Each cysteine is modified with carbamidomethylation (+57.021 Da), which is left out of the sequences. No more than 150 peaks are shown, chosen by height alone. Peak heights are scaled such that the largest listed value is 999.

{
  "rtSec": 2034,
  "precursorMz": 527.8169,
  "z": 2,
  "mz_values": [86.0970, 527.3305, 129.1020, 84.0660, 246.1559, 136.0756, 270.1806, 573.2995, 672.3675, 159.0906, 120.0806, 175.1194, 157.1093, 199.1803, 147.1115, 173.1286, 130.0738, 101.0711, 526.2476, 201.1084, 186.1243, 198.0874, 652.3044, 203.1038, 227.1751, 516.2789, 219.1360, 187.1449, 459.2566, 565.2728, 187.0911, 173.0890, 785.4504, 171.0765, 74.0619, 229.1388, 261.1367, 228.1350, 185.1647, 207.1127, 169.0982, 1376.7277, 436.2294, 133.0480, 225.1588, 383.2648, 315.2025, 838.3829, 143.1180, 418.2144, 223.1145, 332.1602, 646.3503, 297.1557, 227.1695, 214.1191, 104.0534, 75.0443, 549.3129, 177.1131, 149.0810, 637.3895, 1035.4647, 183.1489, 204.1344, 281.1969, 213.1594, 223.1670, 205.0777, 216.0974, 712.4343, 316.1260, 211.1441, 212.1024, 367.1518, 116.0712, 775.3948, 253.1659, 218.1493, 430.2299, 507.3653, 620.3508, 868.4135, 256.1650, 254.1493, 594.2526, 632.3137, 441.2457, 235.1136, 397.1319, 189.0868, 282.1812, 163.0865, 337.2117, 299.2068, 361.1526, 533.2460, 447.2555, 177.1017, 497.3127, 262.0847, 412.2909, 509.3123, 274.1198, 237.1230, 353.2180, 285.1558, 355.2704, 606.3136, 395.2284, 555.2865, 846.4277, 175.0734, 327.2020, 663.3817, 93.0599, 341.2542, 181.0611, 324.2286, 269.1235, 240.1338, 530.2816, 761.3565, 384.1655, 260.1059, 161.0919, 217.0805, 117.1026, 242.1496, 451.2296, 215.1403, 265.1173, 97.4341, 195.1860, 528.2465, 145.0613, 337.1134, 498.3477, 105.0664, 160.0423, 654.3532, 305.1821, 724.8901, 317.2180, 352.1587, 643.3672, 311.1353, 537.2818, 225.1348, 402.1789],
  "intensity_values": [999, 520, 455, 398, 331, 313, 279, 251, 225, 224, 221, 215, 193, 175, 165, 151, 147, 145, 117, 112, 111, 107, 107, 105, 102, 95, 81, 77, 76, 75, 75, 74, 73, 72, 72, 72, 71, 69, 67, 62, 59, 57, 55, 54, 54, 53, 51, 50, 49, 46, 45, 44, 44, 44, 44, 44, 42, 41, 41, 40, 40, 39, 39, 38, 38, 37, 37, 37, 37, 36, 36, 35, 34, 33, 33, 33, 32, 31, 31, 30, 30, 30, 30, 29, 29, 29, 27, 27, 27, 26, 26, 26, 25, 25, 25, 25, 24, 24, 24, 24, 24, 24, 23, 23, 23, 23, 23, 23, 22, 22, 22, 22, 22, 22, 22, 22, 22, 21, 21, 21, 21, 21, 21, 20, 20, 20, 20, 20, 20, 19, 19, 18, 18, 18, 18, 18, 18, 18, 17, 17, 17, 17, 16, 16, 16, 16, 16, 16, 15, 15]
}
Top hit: GVLIVGGPGTGK
ID confidence: 0.99
Could also be: none close
Modified residues: none
Bond coverage: 8 of 11
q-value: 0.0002
Stretches of unproven order: G1-L3, P8-G9
What each peak is:
m/z 86.0970: immonium L/I
m/z 129.1020: a(2)
m/z 270.1806: b(3)
m/z 573.2995: y(7)
m/z 672.3675: y(8)
m/z 147.1115: y(1)
m/z 186.1243: y(2)-H2O
m/z 198.0874: int. GTG-H2O
m/z 516.2789: y(6)
m/z 459.2566: y(5)
m/z 785.4504: y(9)
m/z 383.2648: b(4)
m/z 214.1191: int. VGG
m/z 204.1344: y(2)
m/z 216.0974: int. GTG
m/z 212.1024: int. GGP
m/z 441.2457: y(5)-H2O
m/z 355.2704: a(4)
m/z 555.2865: y(7)-H2O
m/z 327.2020: int. IVGG
m/z 269.1235: int. GGPG
m/z 654.3532: y(8)-H2O
m/z 305.1821: y(3)

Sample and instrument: Sample details: organism: Physcomitrella patens. Cleaved with trypsin. Acquired on Q Exactive.